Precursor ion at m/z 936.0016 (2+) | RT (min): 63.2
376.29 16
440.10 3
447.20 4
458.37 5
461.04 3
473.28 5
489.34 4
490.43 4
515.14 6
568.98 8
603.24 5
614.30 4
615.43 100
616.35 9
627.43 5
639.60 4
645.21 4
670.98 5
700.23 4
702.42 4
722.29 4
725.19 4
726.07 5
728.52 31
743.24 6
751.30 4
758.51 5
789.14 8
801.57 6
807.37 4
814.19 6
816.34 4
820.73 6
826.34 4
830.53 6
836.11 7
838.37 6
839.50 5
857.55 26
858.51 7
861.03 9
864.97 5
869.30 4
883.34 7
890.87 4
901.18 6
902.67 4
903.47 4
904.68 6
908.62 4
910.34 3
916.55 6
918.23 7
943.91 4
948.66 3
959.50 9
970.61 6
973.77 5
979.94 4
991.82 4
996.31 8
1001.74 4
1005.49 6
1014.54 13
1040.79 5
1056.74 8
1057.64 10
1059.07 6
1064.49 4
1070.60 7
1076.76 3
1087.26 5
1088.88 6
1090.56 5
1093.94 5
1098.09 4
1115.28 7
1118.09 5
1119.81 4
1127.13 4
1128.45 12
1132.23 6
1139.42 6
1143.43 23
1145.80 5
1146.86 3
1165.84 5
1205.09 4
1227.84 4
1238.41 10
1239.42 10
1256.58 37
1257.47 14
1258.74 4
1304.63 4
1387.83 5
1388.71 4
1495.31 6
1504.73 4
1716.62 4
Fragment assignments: 376.29: y1 | 615.43: y4 | 616.35: y4+i | 728.52: y5 | 743.24: b6 | 857.55: y6 | 858.51: y6+i | 883.34: b8-H2O | 970.61: y7 | 1014.54: b9 | 1057.64: y8 | 1143.43: b10 | 1256.58: b11 | 1257.47: b11+i
Top hit: AEPMQWASLELPAAK(tmt), probability 99%
PTMs: a TMT 6/10/11-plex tag on K15
Elemental formula: C82[13C]4H136N19[15N]O24S
Precursor mass error: +1.3 ppm
Matched intensity: 41%
Cleavages seen: 7 of 14
Order taken from the database: A1-W6, P12-A14

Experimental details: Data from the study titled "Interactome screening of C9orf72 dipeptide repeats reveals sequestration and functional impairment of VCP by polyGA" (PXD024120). Species sampled: Homo sapiens. The sample: strain: HEK293T; material: cells; extract: streptavidin pull-down of biotinylated proteins; mixed conditions: BioID2 alone, BioID2-polyGP, -polyGA, -polyPA, -polyGR, -polyPR, pools. enzyme=trypsin. Instrument: Orbitrap Fusion Lumos; fragmentation: CID. Low-resolution MS/MS; allow 0.5 m/z on fragment masses.